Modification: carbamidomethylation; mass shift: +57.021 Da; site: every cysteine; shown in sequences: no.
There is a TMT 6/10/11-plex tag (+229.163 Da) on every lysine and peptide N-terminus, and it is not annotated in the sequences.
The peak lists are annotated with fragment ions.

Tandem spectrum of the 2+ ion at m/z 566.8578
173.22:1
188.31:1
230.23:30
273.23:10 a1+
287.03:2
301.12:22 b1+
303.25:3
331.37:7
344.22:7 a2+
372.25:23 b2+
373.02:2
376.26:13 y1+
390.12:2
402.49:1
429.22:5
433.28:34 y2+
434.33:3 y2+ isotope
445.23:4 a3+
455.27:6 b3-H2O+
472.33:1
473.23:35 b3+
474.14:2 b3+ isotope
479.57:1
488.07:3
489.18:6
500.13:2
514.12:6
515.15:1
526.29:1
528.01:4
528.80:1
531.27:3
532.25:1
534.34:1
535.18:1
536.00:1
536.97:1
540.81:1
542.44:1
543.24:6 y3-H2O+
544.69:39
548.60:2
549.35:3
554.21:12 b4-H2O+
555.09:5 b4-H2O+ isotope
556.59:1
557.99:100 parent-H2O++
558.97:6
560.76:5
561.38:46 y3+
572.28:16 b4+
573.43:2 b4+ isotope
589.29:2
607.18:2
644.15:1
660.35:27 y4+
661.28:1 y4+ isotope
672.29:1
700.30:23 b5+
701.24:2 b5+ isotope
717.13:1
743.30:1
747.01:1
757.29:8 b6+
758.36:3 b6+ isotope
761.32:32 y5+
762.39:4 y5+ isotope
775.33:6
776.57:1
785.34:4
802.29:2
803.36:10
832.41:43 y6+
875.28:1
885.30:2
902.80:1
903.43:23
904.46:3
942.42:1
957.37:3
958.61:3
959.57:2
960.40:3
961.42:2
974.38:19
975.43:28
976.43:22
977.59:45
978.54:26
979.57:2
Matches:
  AATVQGK 99%
Modifications: only the fixed ones
Error: -0.6 ppm
Precursor neutral mass: 1131.701 Da
Order not shown by the fragments: none

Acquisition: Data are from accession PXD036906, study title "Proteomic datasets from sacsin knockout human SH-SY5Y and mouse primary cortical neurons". The sample was sourced from Mus musculus. Digestion protease: trypsin. Fragmented using CID. Low-resolution MS/MS; allow 0.5 m/z on fragment masses.